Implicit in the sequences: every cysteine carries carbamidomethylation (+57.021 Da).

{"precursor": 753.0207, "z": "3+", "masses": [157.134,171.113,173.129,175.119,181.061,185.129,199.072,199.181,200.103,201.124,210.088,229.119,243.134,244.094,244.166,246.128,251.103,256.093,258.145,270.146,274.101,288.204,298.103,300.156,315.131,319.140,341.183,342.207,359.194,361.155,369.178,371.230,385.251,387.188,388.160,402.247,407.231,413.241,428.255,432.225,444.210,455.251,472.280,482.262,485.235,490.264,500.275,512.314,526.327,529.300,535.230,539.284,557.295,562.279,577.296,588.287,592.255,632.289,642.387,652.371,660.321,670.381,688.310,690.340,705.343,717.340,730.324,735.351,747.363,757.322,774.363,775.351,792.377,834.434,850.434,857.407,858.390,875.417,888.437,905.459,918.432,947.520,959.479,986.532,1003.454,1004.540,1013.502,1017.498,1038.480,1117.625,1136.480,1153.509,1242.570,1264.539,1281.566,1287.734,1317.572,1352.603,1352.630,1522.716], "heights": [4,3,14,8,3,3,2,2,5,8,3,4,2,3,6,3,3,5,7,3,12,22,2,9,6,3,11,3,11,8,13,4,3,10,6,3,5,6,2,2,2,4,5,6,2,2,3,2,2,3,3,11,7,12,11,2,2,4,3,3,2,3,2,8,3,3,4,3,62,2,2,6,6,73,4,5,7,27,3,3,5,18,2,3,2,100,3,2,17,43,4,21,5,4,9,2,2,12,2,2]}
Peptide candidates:
* SICLNFGIAQDYQGQCNLR	99%
Mods: only the fixed ones | Mass error: -0.6 ppm | Observed mass: 2256.040 Da | Order not fixed by the main ion series: S1-I2, L4-N5
Assigned peaks: 175.12 -> y1, 288.20 -> y2, 402.25 -> y3, 562.28 -> y4, 690.34 -> y5, 747.36 -> y6, 875.42 -> y7, 1038.48 -> y8, 1153.51 -> y9, 1281.57 -> y10, 1352.60 -> y11, 1522.72 -> y13, 201.12 -> b2, 361.16 -> b3, 588.29 -> b5, 735.35 -> b6, 792.38 -> b7, 905.46 -> b8, 858.39 -> y7-NH3, 1136.48 -> y9-NH3, 1264.54 -> y10-NH3, 717.34 -> b6-H2O, 774.36 -> b7-H2O, 775.35 -> b7-NH3, 888.44 -> b8-NH3, 173.13 -> a2, 315.13 -> int(AQD), 319.14 -> int(NFG), 432.23 -> int(LNFG)

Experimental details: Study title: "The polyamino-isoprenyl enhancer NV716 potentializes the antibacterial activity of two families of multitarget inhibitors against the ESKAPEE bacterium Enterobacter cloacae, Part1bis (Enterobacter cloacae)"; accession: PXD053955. Source organism: Enterobacter cloacae. Sample details: strain: ATCC 23355; material: cell lysate; extract: streptavidin enrichment of click-labelled proteins. The sample was digested using trypsin. The peptides were measured on Q Exactive Plus. Where isotope peaks gave a fragment's charge, it was converted to its singly charged m/z.